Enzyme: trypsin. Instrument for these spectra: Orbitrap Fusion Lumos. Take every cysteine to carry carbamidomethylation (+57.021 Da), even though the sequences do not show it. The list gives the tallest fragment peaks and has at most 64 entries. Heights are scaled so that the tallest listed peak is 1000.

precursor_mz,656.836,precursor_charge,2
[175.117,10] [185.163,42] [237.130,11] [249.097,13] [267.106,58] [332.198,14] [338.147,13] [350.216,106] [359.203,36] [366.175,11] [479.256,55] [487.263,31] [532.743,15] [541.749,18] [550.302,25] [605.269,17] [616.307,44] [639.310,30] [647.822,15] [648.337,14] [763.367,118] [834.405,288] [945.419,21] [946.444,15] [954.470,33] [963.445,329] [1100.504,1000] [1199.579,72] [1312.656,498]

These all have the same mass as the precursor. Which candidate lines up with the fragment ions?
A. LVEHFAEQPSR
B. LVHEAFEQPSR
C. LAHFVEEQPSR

B

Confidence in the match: 99%
Marked peaks: y1 (175.117), a2 (185.163), int HE-H2O (249.097), int HE (267.106), b3 (350.216), y3 (359.203), int VHE (366.175), b4 (479.256), y4 (487.263), y9-H2O++ (541.749), b5 (550.302), y5 (616.307), parent-H2O++ (647.822), y6 (763.367), y7 (834.405), y8-H2O (945.419), b8 (954.470), y8 (963.445), y9 (1100.504), y10 (1199.579), parent (1312.656)